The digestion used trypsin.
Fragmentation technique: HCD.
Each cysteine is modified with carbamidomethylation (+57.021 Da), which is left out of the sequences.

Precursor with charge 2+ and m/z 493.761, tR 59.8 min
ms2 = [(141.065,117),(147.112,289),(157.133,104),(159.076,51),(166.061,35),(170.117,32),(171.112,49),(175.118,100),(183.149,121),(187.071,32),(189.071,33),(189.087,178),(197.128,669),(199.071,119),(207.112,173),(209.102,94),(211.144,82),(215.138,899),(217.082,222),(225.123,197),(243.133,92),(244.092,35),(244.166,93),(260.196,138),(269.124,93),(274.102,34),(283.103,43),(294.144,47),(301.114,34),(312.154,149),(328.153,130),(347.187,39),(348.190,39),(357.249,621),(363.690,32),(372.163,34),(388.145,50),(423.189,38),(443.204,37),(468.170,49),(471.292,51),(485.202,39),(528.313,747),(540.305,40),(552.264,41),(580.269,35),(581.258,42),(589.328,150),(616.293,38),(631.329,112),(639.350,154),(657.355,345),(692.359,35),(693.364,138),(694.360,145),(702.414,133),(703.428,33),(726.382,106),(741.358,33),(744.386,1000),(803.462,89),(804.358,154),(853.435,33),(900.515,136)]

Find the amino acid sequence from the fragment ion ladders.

Taking the precursor at m/z 493.761 with its charge of 2+, we get a neutral mass of 985.507 Da.

y ions: C-terminus first, starting mass water plus a proton (19.018):
y1 147.112: +128.094 = K
y2 260.196: +113.084 = L/I
y3 357.249: +97.053 = P
y4 471.292: +114.043 = N
y5 528.313: +57.021 = G
y6 657.355: +129.042 = E
y7 744.386: +87.031 = S
Interval from the last y ion to the full peptide (MH+): 242.13 = a gap (could be E + L/I, or K + N, in either order)

Reading, N- to C-terminus: [gap 242.13]SEGNPLK (unresolved stretches are given as masses). I and L are not distinguished.

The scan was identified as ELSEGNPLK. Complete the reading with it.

242.13 Da is EL, whose residues add up to 242.127.
Calculated mass 985.508 Da; observed 985.507 Da.

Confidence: 0.99
Assigned peaks: y7 = 744.386, a2 = 215.138, y5 = 528.313, y3 = 357.249, y6 = 657.355, y1 = 147.112, internal SE = 217.082, b2-H2O = 225.123, internal SE-CO = 189.087, y6-H2O = 639.350, b3-H2O = 312.154, y2 = 260.196, internal PL-CO = 183.149, internal SE-H2O = 199.071, y7-H2O = 726.382, internal GNP = 269.124, b2 = 243.133, internal PL = 211.144, y4 = 471.292, internal EG-CO = 159.076, internal SEGN = 388.145, internal EGN-H2O = 283.103, internal EGN = 301.114, internal SEG = 274.102, y7-H2O 2+ = 363.690, internal EG = 187.071
Likely co-fragmented peptide: SFHAHPTLSEVVR (3+, m/z 493.93): y1 = 175.118, b3 = 372.163, b4 = 443.204, y5 = 589.328, y6 = 702.414, y7 = 803.462, y8 = 900.515